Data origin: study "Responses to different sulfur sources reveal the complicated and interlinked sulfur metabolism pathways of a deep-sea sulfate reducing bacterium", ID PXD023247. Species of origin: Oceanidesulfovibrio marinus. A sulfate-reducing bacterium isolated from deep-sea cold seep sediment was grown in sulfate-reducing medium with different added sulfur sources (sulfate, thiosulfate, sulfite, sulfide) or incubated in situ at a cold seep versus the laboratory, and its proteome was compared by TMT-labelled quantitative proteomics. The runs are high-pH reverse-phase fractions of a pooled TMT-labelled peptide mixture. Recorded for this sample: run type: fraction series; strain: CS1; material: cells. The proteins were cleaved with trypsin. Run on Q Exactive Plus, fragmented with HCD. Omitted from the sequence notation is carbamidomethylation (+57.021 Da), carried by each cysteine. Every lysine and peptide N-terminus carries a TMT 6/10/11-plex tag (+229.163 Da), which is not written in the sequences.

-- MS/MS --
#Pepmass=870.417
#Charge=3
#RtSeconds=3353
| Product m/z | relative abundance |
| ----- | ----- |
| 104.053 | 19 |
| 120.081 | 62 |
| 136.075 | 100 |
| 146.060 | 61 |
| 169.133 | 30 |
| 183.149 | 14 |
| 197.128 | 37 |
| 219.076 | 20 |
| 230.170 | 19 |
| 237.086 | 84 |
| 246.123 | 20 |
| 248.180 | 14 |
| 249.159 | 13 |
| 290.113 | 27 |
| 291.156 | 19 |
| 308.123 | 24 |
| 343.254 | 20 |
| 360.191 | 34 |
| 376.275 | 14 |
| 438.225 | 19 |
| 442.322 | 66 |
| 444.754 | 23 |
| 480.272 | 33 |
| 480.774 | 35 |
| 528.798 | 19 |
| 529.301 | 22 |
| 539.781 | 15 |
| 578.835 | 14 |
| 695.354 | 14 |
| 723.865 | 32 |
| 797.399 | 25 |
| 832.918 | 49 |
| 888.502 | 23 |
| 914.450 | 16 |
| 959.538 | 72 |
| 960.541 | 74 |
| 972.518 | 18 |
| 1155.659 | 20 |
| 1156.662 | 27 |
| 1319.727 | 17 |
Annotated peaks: 136.08 (imm. Y) | 120.08 (imm. F) | 832.92 (b13^2) | 723.87 (b11^2) | 797.40 (b12^2) | 230.17 (whole tag) | 104.05 (imm. M) | 914.45 (b14^2) | 539.78 (b7^2) | 695.35 (b10^2)
Sequence: QPHM[+15.9949]PIEPDVGFAYFAEDGML (confidence 0.60) or something unlisted (confidence 0.40)
Neutral mass: 2608.229 Da